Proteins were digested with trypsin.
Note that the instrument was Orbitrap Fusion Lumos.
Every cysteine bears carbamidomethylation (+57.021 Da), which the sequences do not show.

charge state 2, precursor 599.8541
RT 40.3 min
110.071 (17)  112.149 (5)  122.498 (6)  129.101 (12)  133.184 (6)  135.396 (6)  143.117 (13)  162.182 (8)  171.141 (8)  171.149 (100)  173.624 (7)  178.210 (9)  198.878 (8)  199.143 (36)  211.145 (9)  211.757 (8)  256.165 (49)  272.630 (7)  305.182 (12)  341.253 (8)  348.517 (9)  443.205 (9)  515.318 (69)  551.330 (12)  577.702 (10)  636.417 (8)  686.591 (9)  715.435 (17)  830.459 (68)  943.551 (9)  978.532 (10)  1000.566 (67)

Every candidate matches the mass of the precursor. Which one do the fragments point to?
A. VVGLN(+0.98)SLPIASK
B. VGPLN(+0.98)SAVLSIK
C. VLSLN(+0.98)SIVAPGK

A, i.e. VVGLN(+0.98)SLPIASK.

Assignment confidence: 99%
Explained peaks: 171.149 [a2]; 515.318 [y5]; 830.459 [y8]; 1000.566 [y10]; 256.165 [b3]; 199.143 [b2]; 715.435 [y7]; 305.182 [y3]; 129.101 [y1-H2O]; 943.551 [y9]; 211.145 [int(LP)]